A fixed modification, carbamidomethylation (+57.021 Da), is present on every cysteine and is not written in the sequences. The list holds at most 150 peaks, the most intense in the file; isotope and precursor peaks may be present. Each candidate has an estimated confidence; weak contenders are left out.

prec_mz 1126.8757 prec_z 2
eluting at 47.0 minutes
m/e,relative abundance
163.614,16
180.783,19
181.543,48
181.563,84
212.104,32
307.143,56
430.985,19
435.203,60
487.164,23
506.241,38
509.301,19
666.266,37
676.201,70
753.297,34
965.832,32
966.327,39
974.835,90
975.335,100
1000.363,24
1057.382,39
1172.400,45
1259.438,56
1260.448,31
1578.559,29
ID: [Acetyl]-M[Oxidation]DPNCSCASDGSCSCAGACK
Estimated confidence: very high
Modified residues: acetylation on the N-terminus and oxidation on M1 | Intensity explained: 75% | Cleavages seen: 11 of 19 | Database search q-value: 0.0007 | From protein: Metallothionein-2 (Mt2, P02798) | Residues the ladder does not order: M1-D2, P3-C5, S6-A8, S12-C13, G17-A18, C19-K20
Explained peaks: int(PN) = 212.104, y2 = 307.143, y4 = 435.203, y5 = 506.241, y6 = 666.266, b5 = 676.201, y7 = 753.297, y18-H2O++ = 965.832, y18-H2O++ isotope = 966.327, y18++ = 974.835, y18++ isotope = 975.335, y9 = 1000.363, y10 = 1057.382, y11 = 1172.400, y12 = 1259.438, y12 isotope = 1260.448

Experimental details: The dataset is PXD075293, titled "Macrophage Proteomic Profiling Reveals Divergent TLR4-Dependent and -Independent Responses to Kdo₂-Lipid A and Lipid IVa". Source species: Mus musculus. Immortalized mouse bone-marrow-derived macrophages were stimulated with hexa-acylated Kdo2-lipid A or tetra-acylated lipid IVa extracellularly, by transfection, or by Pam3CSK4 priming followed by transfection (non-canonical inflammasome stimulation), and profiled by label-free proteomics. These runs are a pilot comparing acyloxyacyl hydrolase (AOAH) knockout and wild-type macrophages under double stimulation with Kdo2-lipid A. Sample conditions: strain: immortalized bone-marrow-derived macrophages (iBMDM); material: cells; genotype: AOAH knockout; treatment: Pam3CSK4 priming then transfected Kdo2-lipid A (double stimulation); time: 6 h priming then 24 h transfection. Digestion of the proteins employed trypsin. Fragmentation: HCD; instrument: LTQ Orbitrap Elite.